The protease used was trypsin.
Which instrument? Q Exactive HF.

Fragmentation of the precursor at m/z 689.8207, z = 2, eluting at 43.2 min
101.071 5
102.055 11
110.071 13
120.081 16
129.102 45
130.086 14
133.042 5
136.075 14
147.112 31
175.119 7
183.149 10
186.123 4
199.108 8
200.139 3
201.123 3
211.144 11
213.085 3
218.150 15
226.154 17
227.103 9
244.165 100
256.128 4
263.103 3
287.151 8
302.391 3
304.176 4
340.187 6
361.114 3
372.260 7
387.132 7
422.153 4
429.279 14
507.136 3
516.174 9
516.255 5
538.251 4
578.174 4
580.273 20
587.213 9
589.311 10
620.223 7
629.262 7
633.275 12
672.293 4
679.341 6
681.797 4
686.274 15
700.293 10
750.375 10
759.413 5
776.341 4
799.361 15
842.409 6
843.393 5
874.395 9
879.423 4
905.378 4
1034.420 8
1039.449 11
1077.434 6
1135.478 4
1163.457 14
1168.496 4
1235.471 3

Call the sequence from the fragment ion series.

Given a precursor m/z of 689.8207 and a charge of 2+, the neutral mass equals 1377.627 Da.

y ions: C-terminus first, starting mass water plus a proton (19.018):
y1 147.112: +128.094 = K
y2 244.165: +97.053 = P
y3 372.260: +128.095 = K
y4 429.279: +57.019 = G
y5 580.273: +150.994 = C(+47.98)
y6 679.341: +99.068 = V
y7 750.375: +71.034 = A
y8 879.423: +129.048 = E
y9 1039.449: +160.026 = C(+57.02)
y10 1168.496: +129.047 = E
How far from the last y ion to MH+? 210.14 = a mass that would fit L/I + P

b fragments, read from the N-terminus, starting with one proton (1.007):
b2 211.144: +210.137 = a mass that would fit L/I + P
b3 340.187: +129.043 = E
b5 629.262: +289.075 = a mass that would fit C(+57.02) + E
b6 700.293: +71.031 = A
b7 799.361: +99.068 = V
b? 1135.478: +336.117 = an open gap
What is left from the last b ion to MH+ less water: 225.15 = a mass that would fit K + P

That gives (210.137 Da)EC[Carbamidomethyl]EAVC[Trioxidation]GKPK; these steps do not settle the rest.

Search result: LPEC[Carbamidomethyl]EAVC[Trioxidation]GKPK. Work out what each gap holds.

Gap 210.137 -> LP (210.137)
Calculated mass 1377.627 Da; observed 1377.627 Da.

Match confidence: very likely
Peak annotations: 244.165 is y2; 129.102 is y1-H2O; 147.112 is y1; 580.273 is y5; 226.154 is y2-H2O; 799.361 is b7; 429.279 is y4; 130.086 is y1-NH3; 633.275 is y11++; 211.144 is b2; 102.055 is imm(E); 1039.449 is y9; 700.293 is b6; 750.375 is y7; 183.149 is a2; 227.103 is int. PE; 516.174 is int. PEC[Carbamidomethyl]E; 587.213 is int. PEC[Carbamidomethyl]EA; 199.108 is int. PE-CO; 387.132 is int. PEC[Carbamidomethyl]; 629.262 is b5; 372.260 is y3; 679.341 is y6; 340.187 is b3; 133.042 is imm(C(cam)); 1135.478 is b10; 1168.496 is y10; 186.123 is int. GK; 879.423 is y8; 361.114 is int. C[Carbamidomethyl]EA